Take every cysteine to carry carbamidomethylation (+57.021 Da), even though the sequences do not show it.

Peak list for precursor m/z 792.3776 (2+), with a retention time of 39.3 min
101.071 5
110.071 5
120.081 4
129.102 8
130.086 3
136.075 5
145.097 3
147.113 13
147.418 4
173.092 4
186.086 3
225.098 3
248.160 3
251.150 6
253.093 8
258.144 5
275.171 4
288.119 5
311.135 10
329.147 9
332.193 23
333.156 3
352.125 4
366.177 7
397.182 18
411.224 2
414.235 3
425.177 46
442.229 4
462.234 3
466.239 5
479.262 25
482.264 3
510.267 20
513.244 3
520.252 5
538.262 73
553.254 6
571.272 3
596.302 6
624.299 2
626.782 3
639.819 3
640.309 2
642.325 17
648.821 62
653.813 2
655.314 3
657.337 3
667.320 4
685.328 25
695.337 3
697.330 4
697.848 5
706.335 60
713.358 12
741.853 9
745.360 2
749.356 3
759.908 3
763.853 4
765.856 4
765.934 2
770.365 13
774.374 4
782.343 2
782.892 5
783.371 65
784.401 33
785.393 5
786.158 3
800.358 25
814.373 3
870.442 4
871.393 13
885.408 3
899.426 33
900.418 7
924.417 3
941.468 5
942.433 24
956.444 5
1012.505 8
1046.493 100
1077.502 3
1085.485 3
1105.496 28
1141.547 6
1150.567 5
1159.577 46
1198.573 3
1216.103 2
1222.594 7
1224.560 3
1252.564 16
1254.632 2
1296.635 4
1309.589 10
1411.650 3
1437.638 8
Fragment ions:
- 147.113: y1
- 275.171: y2
- 332.193: y3
- 479.262: y4
- 642.325: y5
- 713.358: y6
- 784.401: y7
- 899.426: y8
- 1046.493: y9
- 1159.577: y10
- 1296.635: y11
- 648.821: y11^2
- 1411.650: y12
- 706.335: y12^2
- 741.853: y13^2
- 173.092: b2
- 288.119: b3
- 425.177: b4
- 538.262: b5
- 685.328: b6
- 800.358: b7
- 871.393: b8
- 942.433: b9
- 1105.496: b10
- 553.254: b10^2
- 1252.564: b11
- 626.782: b11^2
- 1309.589: b12
- 1437.638: b13
- 129.102: y1-H2O
- 130.086: y1-NH3
- 258.144: y2-NH3
- 462.234: y4-NH3
- 639.819: y11-H2O^2
- 640.309: y11-NH3^2
- 697.330: y12-H2O^2
- 520.252: b5-H2O
- 667.320: b6-H2O
- 782.343: b7-H2O
- 924.417: b9-H2O
- 145.097: a2
- 397.182: a4
- 510.267: a5
- 657.337: a6
- 1077.502: a10
- 1224.560: a11
- 783.371: precursor-H2O^2
- 186.086: internal GQ
- 225.098: internal DH-CO
- 251.150: internal HL
- 253.093: internal DH
- 333.156: internal FGQ
- 366.177: internal DHL
- 513.244: internal DHLF
- 101.071: imm(Q)
- 110.071: imm(H)
- 120.081: imm(F)
- 136.075: imm(Y)
Best match: TADHLFDAAYFGQK
Probability correct: 99%
PTMs: none | Calculated mass: 1582.7416 Da | Mass error: -0.6 ppm | Share of listed intensity explained: 84% | Bonds covered: 13 of 13 | Order not shown by the fragments: none

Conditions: Experimental condition: run type: standard. The technique used to fragment the peptides was HCD. No biological sample was used; the peptides were synthesised.